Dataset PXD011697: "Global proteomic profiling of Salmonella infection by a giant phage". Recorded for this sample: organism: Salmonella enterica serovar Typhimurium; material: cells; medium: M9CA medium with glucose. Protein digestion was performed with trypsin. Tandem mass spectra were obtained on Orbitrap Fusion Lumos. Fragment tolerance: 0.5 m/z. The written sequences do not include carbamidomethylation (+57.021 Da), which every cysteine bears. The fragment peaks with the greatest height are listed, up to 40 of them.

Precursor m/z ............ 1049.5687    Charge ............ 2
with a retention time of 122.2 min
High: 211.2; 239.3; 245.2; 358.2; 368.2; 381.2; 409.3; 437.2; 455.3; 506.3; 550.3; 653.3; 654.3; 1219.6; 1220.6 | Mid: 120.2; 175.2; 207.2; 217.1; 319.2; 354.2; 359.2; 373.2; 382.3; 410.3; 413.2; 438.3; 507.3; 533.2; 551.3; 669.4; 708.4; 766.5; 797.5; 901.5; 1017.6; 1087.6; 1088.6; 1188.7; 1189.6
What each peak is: y1 +R at 175.2; y5 at 533.2; y9 at 901.5; y11 +AD at 1087.6; y12 +T at 1188.7; b2 +(+26)-VL at 239.3; b3 +E at 368.2; b4 +S at 455.3; b6 +LT at 669.4; b8 +GA at 797.5; y3-NH3 at 358.2; b4-H2O at 437.2; b5-H2O at 550.3; b7-H2O at 708.4; a2 at 211.2; b4-H2O M+1 at 438.3; y11 M+1 at 1088.6
Ranking:
* (+26)-VLESLTGALTADAALLSAAER | 90%
PTMs: an acetaldehyde adduct on the N-terminus
Calculated mass: 2097.1317 Da
Error: -4.2 ppm
Bond coverage: 10 of 20
Observed mass: 2097.123 Da
Order taken from the database: V1-L2, L5-T6, G7-A8, A11-D12, A13-L16, S17-E20